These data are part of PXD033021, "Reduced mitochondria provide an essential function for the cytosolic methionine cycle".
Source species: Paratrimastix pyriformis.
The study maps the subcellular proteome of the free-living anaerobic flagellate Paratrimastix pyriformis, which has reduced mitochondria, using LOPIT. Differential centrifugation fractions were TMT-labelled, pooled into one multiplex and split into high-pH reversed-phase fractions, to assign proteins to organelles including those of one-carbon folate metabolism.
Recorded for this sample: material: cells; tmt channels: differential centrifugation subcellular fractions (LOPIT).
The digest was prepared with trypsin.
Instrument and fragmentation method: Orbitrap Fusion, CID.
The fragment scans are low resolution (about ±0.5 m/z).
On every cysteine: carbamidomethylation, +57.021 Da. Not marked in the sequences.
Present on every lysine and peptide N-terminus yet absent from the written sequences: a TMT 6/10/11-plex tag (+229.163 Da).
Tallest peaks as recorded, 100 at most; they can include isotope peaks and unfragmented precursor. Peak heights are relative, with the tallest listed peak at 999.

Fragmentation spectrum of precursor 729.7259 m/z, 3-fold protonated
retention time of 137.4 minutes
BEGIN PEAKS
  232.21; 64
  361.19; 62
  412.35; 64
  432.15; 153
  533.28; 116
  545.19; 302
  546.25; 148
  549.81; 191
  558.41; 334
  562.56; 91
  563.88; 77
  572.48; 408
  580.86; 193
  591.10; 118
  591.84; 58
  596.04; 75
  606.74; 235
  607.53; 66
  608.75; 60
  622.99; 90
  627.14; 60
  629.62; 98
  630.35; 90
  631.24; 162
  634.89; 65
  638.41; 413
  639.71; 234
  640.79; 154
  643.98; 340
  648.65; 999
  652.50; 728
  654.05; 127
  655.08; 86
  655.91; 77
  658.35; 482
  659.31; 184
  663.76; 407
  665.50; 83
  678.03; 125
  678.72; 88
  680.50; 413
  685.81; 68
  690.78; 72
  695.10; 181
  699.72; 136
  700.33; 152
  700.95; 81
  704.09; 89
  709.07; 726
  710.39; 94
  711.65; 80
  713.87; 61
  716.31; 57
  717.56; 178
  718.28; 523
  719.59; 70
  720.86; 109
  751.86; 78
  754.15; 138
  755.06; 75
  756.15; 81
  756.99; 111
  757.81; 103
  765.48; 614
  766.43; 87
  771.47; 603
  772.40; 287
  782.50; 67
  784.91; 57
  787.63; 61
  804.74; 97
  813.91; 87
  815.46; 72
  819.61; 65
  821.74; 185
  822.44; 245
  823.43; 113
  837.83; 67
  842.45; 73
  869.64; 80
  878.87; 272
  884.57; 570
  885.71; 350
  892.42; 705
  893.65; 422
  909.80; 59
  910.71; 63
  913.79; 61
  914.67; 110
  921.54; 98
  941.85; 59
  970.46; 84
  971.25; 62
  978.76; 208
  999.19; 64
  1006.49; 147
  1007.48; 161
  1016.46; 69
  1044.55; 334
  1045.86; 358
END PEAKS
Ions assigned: 232.21 is y2, 361.19 is y3, 432.15 is y4, 545.19 is y5, 658.35 is y6, 771.47 is y7, 1044.55 is y9, 648.65 is y11++, 533.28 is b2, 680.50 is b3, 892.42 is b5, 1006.49 is b6, 572.48 is b7++, 652.50 is b8++, 709.07 is b9++, 765.48 is b10++, 978.76 is b14++, 1007.48 is b15++, 884.57 is y8 or y15++, 659.31 is y6 M+1, 772.40 is y7 M+1
Rank 1: W(kyn)IFPDNHCIILLAEGR [85%]
Modified residues: oxidation to kynurenine on W1
Molecular formula: C97[13C]4H156N25[15N]O26S
Monoisotopic mass: 2186.1509 Da
Matched intensity: 44%
Backbone bonds with an ion: 13 of 15
Precursor neutral mass: 2186.156 Da